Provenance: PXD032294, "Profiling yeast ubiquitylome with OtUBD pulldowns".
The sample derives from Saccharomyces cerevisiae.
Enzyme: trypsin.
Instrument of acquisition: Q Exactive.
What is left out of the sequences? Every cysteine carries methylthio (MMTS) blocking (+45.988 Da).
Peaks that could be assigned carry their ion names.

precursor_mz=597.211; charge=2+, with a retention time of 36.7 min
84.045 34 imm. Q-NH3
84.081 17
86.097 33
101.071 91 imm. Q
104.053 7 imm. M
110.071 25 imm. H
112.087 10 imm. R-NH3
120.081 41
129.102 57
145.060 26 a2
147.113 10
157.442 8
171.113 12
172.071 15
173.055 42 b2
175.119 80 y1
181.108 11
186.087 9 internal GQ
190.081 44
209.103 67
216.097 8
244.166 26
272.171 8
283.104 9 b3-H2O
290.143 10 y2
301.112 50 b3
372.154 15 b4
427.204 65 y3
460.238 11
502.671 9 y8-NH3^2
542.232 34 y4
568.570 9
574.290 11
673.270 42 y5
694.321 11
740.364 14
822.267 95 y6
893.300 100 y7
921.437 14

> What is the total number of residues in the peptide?
Its length is 10 residues.

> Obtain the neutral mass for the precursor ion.
That works out to 1192.407 Da: (m/z − 1.00728) × 2.

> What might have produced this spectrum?
DGQACMDHDR (0.99)

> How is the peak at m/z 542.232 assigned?
The peak at m/z 542.232 is the ion y4, which here means the last 4 residues (DHDR), charge 1+.